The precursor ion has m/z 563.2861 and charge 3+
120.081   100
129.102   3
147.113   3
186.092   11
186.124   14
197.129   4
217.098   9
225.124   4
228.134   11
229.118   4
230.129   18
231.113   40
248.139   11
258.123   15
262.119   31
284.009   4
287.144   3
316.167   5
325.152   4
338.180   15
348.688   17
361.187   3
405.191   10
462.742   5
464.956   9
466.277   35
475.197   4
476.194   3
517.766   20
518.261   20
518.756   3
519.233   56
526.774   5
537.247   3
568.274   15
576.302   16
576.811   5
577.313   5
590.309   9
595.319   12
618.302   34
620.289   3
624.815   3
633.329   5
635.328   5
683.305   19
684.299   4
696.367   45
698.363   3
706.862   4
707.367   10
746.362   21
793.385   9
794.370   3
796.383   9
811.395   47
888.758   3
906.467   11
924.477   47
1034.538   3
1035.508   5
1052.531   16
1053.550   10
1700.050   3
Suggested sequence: QFFNVQLDTEYRK 0.99
Chemical formula: C77H114N20O23 | Precursor error: -0.1 ppm | Explained intensity: 72% | Organism: Homo sapiens | Order not shown by the fragments: Q1-F2, Y11-R12
Labelled peaks:
- 120.081: imm F
- 129.102: y1-H2O
- 147.113: y1
- 228.134: VQ internal
- 229.118: LD internal
- 248.139: a2
- 258.123: b2-H2O
- 262.119: FN internal
- 348.688: y5++
- 361.187: FNV internal
- 405.191: b3-H2O
- 462.742: y7++
- 466.277: y3
- 517.766: y8-H2O++
- 518.261: y8-NH3++
- 519.233: b4-H2O
- 526.774: y8++
- 537.247: b4
- 576.302: y9++
- 577.313: y4-H2O
- 595.319: y4
- 618.302: b5-H2O
- 624.815: y10-NH3++
- 633.329: y10++
- 696.367: y5
- 706.862: y11++
- 746.362: b6-H2O
- 793.385: y6-H2O
- 794.370: y6-NH3
- 811.395: y6
- 906.467: y7-H2O
- 924.477: y7
- 1034.538: y8-H2O
- 1035.508: y8-NH3
- 1052.531: y8

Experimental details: Organism of origin: Homo sapiens. The digest was prepared with trypsin. Tandem mass spectra were obtained by HCD.